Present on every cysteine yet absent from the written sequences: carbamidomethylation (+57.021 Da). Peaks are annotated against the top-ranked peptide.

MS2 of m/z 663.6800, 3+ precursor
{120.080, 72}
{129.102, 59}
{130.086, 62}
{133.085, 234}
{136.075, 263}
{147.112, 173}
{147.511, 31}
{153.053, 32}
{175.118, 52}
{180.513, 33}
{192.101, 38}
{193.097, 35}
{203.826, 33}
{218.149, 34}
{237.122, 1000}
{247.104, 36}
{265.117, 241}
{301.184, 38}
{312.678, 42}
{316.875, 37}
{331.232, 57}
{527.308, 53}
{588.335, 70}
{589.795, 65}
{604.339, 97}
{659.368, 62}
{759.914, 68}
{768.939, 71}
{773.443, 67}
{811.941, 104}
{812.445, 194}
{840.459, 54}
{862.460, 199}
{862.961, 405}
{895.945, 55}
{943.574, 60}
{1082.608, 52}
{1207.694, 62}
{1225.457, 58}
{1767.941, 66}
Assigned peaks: y1 +K (147.112), y2 +A (218.149), y3 +L (331.232), y5 +EQ (588.335), y6 +A (659.368), y11 (1207.694), y11^2 (604.339), y15^2 (812.445), y16^2 +T (862.961), b2 +TY (265.117), y1-18 (129.102), y1-17 (130.086), y10-17^2 (527.308), y14-18^2 (759.914), b2-18 (247.104), a2 (237.122), Imm-Y (136.075)
Possible sequences: {"TYTSQ(deam)SIHQAVIAEQLAK": "60%", "TYTSQSIHQAVIAEQLAK isolated at M+1": "25%"}
Deamidation and a 13C precursor both add about 1 Da.
Species: Homo sapiens
Measured neutral mass: 1988.018 Da

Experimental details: Biological source: Homo sapiens. Cleavage enzyme: trypsin. Fragmentation technique: HCD.